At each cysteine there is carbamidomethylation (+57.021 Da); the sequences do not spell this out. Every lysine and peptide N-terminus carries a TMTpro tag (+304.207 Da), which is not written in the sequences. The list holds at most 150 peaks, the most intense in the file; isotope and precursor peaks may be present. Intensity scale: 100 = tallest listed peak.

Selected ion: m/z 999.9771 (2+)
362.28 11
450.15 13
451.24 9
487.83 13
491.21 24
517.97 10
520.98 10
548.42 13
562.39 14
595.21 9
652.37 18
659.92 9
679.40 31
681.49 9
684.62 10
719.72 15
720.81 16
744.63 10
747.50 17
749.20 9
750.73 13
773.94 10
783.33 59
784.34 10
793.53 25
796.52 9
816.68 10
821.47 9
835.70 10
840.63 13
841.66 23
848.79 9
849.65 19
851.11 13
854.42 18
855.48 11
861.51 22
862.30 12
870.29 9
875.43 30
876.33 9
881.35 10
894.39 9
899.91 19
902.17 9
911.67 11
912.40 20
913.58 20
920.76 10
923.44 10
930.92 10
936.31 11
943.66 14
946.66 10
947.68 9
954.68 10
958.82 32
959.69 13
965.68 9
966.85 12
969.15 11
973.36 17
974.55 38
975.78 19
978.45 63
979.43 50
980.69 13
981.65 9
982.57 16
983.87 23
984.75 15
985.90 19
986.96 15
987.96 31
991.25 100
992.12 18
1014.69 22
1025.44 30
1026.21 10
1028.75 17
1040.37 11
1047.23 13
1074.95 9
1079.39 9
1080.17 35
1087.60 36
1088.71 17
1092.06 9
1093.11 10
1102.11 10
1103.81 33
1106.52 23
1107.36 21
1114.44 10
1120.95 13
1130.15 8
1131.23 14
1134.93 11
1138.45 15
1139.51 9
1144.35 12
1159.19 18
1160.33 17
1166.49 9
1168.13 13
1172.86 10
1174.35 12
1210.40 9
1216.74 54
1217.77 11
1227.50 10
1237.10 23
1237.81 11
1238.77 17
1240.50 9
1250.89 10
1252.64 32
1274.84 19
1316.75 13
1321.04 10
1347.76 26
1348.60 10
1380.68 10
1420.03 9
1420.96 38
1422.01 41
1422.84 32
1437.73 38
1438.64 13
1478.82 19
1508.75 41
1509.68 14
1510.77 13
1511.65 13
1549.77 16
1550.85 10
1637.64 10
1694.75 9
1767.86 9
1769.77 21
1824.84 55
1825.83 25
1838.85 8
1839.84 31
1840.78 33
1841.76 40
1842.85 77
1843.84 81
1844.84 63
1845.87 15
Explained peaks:
450.15 → y3 +CDR
652.37 → y5 +MA
783.33 → y6 +M
912.40 → y7 +E
1025.44 → y8 +L
1252.64 → y10 +NL
1380.68 → y11 +Q
1437.73 → y12 +G
1508.75 → y13 +A
362.28 → b1 +G
491.21 → b2 +E
562.39 → b3 +A
747.50 → b5 +GQ
861.51 → b6 +N
974.55 → b7 +L
1087.60 → b8 +L
1216.74 → b9 +E
1347.76 → b10 +M
1478.82 → b11 +M
1549.77 → b12 +A
1824.84 → b14 +CD
894.39 → y7-H2O
991.25 → parent-H2O^2+
784.34 → y6 iso1
1088.71 → b8 iso1
1217.77 → b9 iso1
1348.60 → b10 iso1
1438.64 → y12 iso1
1509.68 → y13 iso1
1550.85 → b12 iso1
1825.83 → b14 iso1
Assignment: GEAGQNLLEMMACDR (confidence 99%)
Formula: C74[13C]7H136N22[15N]2O28S3
Explained intensity: 29%
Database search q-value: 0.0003
Observed mass: 1997.940 Da
Stretches of unproven order: C13-D14

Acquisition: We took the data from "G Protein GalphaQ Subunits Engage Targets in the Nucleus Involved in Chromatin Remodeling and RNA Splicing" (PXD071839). The sample was obtained from Homo sapiens. Experimental condition: strain: HEK293A; material: cells; extract: streptavidin pulldown of biotinylated proteins; multiplexed conditions: Galphaq(Q209L)-TurboID, Galphaq(wild type)-TurboID, TurboID-CaaX control. The protease used was trypsin. These are CID spectra acquired on Orbitrap Fusion. Expect fragment mass errors of up to 0.5 m/z.